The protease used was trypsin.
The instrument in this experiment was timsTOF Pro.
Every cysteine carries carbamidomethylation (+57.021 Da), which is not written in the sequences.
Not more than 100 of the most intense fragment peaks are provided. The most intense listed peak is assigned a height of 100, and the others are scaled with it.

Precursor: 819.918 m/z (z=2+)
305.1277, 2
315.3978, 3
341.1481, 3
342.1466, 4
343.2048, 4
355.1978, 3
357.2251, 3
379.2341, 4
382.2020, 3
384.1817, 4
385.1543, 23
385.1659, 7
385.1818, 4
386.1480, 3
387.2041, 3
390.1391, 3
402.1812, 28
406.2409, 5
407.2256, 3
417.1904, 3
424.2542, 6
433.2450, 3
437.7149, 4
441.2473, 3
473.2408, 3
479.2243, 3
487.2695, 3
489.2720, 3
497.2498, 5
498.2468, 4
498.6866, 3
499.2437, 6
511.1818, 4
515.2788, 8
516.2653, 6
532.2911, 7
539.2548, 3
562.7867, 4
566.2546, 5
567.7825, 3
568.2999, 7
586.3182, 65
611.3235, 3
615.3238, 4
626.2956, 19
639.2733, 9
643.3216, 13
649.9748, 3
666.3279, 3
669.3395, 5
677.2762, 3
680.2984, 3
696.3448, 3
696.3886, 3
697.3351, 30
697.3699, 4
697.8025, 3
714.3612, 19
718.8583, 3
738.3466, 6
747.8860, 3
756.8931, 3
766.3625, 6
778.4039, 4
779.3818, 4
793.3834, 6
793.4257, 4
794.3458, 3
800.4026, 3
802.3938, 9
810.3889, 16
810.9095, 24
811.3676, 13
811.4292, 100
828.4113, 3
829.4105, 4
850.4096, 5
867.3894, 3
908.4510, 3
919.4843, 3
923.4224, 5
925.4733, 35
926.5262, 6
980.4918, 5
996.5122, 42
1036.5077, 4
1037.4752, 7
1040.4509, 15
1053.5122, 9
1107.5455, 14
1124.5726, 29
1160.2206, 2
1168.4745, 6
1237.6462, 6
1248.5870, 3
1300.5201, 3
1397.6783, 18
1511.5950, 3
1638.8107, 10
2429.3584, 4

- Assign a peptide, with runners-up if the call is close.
  QLCLQANPQPDQVK [99%]

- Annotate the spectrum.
  341.15 = internal QPD; 385.15 = b3-NH3; 387.20 = internal LCL; 402.18 = b3; 489.27 = y4; 497.25 = b4-H2O; 562.79 = y10^2+; 566.25 = internal PQPDQ; 568.30 = y5-H2O; 586.32 = y5; 615.32 = a5; 626.30 = b5-NH3; 643.32 = b5; 696.34 = b6-H2O; 697.34 = b6-NH3; 714.36 = b6; 793.43 = y7-H2O; 800.40 = a7; 810.39 = b7-H2O; 810.91 = prec-H2O^2+; 811.37 = b7-NH3; 811.43 = y7; 828.41 = b7; 908.45 = y8-NH3; 996.51 = y9; 1053.51 = b9; 1107.55 = y10-NH3; 1124.57 = y10; 1237.65 = y11; 1397.68 = y12

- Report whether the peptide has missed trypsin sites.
  None were missed.

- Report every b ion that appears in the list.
  b3, b5, b6, b7 and b9.

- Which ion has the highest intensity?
  At m/z 811.4292 the ion is y7, which denotes the last 7 residues (PQPDQVK), charge 1+.

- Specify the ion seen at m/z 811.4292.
  That peak, m/z 811.4292, is y7: the last 7 residues (PQPDQVK), charge 1+.